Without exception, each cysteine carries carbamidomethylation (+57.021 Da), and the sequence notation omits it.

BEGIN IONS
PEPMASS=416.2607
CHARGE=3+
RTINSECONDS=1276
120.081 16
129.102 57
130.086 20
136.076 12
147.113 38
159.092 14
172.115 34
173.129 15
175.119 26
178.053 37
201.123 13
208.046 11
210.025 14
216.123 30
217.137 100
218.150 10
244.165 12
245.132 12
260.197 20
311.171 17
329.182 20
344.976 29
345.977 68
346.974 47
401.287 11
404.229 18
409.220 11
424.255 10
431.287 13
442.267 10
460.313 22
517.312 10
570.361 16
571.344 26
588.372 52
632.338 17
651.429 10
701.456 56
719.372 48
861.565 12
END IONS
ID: ADAKPLLHILR
Confidence: very likely, 90%
Mods: none
Molecular formula: C57H99N17O14
Theoretical neutral mass: 1245.7557 Da
Precursor mass error: +3.6 ppm
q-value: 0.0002
Annotation:
175.12 y1
401.29 y3
651.43 y5
861.57 y7
431.29 y7 2+
588.37 y10 2+

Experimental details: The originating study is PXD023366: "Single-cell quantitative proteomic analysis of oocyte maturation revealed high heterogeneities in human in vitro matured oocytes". Source organism: Homo sapiens. Recorded for this sample: material: oocyte (single cell); time: germinal vesicle stage; treatment: none (immature). Peptides were produced with trypsin as the protease. Instrument: Q Exactive HF; fragmentation: HCD.